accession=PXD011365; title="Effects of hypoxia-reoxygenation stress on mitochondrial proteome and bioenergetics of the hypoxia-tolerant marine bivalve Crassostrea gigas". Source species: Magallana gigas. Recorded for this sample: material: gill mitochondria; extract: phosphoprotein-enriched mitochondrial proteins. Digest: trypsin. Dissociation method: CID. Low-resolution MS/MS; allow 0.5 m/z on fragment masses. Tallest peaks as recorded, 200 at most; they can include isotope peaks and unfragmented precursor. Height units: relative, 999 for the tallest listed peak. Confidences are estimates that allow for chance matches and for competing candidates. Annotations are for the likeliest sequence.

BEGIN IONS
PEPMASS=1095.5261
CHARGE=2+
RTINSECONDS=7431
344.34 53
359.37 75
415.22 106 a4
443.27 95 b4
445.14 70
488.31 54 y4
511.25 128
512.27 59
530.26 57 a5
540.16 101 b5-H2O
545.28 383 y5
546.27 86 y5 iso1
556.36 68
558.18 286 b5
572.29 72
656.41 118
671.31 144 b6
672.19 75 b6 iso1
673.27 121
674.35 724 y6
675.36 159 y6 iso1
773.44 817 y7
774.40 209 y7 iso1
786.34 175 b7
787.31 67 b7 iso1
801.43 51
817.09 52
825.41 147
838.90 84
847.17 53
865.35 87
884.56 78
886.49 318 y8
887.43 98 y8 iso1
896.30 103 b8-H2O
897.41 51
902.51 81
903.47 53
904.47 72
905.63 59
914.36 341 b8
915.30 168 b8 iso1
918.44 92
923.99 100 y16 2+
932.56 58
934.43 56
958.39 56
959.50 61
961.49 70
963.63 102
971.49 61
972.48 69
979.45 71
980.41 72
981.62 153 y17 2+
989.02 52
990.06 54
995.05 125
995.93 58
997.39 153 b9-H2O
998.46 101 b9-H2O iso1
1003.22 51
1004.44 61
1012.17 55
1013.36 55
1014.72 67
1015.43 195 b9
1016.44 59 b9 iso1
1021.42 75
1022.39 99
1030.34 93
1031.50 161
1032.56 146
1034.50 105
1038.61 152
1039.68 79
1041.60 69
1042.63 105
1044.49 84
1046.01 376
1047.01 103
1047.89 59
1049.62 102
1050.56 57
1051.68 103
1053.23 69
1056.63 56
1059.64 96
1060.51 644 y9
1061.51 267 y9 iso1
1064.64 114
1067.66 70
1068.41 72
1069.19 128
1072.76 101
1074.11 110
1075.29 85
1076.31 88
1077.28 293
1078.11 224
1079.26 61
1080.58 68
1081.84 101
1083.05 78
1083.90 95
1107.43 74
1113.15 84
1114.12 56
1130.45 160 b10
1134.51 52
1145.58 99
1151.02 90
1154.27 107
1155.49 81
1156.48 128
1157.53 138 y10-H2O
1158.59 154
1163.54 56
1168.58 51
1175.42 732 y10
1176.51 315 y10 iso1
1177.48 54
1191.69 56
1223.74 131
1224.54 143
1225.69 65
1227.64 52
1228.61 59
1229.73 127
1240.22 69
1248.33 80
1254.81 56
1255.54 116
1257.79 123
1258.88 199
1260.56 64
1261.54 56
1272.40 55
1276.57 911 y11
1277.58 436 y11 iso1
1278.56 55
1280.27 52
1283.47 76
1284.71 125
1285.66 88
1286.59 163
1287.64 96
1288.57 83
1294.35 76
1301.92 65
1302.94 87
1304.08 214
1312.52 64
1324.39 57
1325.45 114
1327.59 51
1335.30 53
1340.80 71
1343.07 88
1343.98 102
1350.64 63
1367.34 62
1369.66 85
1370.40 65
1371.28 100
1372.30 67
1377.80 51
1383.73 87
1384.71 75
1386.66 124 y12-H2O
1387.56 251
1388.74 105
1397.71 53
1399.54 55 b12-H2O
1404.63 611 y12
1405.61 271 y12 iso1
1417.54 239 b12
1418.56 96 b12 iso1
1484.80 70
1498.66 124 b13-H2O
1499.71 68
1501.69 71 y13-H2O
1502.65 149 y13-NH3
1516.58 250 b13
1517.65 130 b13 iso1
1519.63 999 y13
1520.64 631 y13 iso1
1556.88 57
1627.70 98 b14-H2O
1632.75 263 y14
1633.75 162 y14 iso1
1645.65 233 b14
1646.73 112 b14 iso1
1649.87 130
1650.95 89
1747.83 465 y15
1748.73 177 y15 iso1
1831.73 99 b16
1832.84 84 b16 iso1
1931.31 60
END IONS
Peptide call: IDDVDLDQTDC[Propionamide]IVEGEVLK, 90%
PTMs: propionamide on C11
Monoisotopic mass: 2189.0409 Da
Precursor mass error: -1.5 ppm
Share of listed intensity explained: 53%
Bond coverage: 15 of 18
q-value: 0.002
Measured neutral mass: 2189.038 Da